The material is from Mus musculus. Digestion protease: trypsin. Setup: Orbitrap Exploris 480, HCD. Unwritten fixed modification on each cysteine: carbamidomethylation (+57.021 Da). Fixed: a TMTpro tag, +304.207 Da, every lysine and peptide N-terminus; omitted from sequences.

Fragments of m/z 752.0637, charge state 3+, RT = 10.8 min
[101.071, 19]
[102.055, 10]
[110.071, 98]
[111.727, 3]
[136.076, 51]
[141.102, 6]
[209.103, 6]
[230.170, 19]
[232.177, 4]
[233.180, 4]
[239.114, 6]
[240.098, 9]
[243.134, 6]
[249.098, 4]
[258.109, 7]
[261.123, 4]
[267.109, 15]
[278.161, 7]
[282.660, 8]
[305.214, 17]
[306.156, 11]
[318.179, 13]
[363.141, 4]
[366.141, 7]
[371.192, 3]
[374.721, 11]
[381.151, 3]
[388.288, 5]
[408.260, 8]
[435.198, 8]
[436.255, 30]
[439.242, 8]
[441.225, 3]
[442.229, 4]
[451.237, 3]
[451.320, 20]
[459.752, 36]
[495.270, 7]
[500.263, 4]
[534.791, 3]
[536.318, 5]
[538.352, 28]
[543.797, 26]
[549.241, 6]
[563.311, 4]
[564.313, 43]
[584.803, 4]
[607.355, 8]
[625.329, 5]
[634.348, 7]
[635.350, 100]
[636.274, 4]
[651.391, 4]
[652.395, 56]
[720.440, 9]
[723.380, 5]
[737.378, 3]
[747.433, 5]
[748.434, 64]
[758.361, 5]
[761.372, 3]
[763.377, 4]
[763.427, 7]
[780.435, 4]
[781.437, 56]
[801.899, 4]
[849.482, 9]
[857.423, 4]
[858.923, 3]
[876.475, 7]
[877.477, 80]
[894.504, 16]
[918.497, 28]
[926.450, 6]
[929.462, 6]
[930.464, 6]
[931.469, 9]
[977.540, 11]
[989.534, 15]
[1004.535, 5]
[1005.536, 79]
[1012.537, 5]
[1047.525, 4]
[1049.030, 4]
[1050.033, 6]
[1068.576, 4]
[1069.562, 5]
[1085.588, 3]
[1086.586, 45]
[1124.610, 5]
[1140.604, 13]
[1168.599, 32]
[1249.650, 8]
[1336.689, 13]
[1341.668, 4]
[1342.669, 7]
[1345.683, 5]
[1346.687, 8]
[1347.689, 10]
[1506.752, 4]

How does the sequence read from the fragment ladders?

The precursor at m/z 752.0637, charge 3+, has a neutral mass of 2253.169 Da.

For the y series, read from the C-terminus and start from water plus a proton (19.018):
y1 451.320: +432.302 = K(+304.21)
y2 538.352: +87.032 = S
y3 652.395: +114.043 = N
y4 781.437: +129.042 = E
y5 918.497: +137.060 = H
y6 989.534: +71.037 = A
y7 1086.586: +97.052 = P
y8 1249.650: +163.064 = Y
y10 1506.752: +257.102 = a gap that fits A + W, or C(+57.02) + P, or E + Q (order open)
How far from the last y ion to MH+? 747.42 = a gap of unknown composition

b ions read from the N-terminal end; the starting point is a proton (1.007):
b1 436.255: +435.248 = M with the terminal +304.21
b2 564.313: +128.058 = Q
b3 635.350: +71.037 = A
b4 748.434: +113.084 = L/I
b5 877.477: +129.043 = E
b6 1005.536: +128.059 = Q
b7 1168.599: +163.063 = Y
b9 1336.689: +168.090 = a gap that fits A + P (order open)

For the matched peptide, MQALEQYPAHENSK, the calculated mass is 2253.171 Da. The masses do not tell L from I, so that choice is not read from the ladders.

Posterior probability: 99%
Marked peaks: 451.32 -> y1, 538.35 -> y2, 652.40 -> y3, 781.44 -> y4, 918.50 -> y5, 459.75 -> y5++, 989.53 -> y6, 495.27 -> y6++, 1086.59 -> y7, 543.80 -> y7++, 1249.65 -> y8, 625.33 -> y8++, 1506.75 -> y10, 436.26 -> b1, 564.31 -> b2, 635.35 -> b3, 748.43 -> b4, 877.48 -> b5, 1005.54 -> b6, 1168.60 -> b7, 1336.69 -> b9, 737.38 -> b10++, 801.90 -> b11++, 858.92 -> b12++, 763.43 -> y4-H2O, 451.24 -> y5-NH3++, 1068.58 -> y7-H2O, 1069.56 -> y7-NH3, 534.79 -> y7-H2O++, 408.26 -> a1, 536.32 -> a2, 607.36 -> a3, 720.44 -> a4, 849.48 -> a5, 977.54 -> a6, 1140.60 -> a7, 209.10 -> internal AH, 239.11 -> internal HE-CO, 240.10 -> internal EQ-H2O, 243.13 -> internal LE, 249.10 -> internal HE-H2O, 258.11 -> internal EQ, 261.12 -> internal YP, 267.11 -> internal HE, 306.16 -> internal PAH, 363.14 -> internal HEN-H2O, 371.19 -> internal LEQ, 381.15 -> internal HEN, 435.20 -> internal PAHE, 442.23 -> internal QALE, 549.24 -> internal PAHEN, 636.27 -> internal PAHENS, 101.07 -> imm(Q), 102.06 -> imm(E), 110.07 -> imm(H), 136.08 -> imm(Y), 305.21 -> intact tag